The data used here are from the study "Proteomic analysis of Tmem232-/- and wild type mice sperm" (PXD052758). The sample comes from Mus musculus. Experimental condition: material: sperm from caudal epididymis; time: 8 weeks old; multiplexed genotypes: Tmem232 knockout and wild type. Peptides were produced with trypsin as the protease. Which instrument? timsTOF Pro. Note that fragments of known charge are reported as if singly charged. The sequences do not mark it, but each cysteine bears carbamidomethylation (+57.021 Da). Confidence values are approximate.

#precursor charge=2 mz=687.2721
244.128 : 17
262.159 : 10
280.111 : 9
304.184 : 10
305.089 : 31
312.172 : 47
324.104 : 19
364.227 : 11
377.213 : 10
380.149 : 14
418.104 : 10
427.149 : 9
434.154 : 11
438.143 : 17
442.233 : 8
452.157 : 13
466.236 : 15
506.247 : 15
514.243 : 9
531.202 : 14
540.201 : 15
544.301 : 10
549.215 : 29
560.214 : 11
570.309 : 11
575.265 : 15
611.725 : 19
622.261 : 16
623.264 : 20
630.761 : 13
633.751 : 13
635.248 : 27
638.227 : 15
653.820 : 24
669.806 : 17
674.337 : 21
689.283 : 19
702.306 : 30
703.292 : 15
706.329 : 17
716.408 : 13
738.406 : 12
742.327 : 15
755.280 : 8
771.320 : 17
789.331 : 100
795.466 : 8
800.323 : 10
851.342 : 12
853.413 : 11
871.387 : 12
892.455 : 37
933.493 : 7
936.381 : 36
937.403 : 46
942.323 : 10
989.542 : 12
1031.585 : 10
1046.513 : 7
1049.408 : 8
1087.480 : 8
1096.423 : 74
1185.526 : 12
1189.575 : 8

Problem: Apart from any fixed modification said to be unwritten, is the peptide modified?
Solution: No, none to report.

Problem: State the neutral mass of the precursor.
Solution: 1372.530 Da, the result of (m/z minus 1.00728) times 2.

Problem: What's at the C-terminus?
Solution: It is arginine (R).

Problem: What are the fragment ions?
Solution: 312.172: y2+ | 438.143: b3+ | 452.157: internal-CFSG | 514.243: y4+ | 540.201: y9-NH3++ | 702.306: y6+ | 771.320: y7-H2O+ | 789.331: y7+ | 936.381: y8+ | 1096.423: y9+

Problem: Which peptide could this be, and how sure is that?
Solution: {"NYCFSGMSDHR": "firm"}

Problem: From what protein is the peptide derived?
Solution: Heterogeneous nuclear ribonucleoprotein H (Hnrnph1, O35737), residues 265 to 275 (not unique: other genes encoding it, 1).

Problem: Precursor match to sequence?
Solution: theoretical_mz=687.2717; error=+0.6 ppm.